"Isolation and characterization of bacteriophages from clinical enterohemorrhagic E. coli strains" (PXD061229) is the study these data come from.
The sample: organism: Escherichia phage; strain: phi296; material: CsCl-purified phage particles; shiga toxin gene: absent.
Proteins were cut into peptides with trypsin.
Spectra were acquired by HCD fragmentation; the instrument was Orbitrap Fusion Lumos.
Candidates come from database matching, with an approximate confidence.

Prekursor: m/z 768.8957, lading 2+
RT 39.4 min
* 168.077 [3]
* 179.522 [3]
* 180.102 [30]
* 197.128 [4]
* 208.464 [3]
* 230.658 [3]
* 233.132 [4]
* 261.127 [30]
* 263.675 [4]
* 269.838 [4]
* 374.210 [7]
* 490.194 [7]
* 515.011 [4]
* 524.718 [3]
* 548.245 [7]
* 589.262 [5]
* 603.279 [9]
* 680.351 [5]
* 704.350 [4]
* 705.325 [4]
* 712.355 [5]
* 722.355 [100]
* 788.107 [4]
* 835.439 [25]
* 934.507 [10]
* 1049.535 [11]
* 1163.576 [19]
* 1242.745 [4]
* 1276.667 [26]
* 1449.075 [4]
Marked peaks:
722.355 → y6
835.439 → y7
934.507 → y8
1049.535 → y9
1163.576 → y10
1276.667 → y11
712.355 → y12^2
261.127 → b2
374.210 → b3
603.279 → b5
704.350 → y6-H2O
705.325 → y6-NH3
680.351 → y12-CH4SO^2
197.128 → b2-CH4SO
233.132 → a2
490.194 → int M[+15.9949]IND
548.245 → int PPTHD
Suggested sequence: IM[+15.9949]INDVLPPTHDR
Reliability: 99%
Chemical formula: C66H109N19O21S
Error: +0.2 ppm
Explained intensity: 79%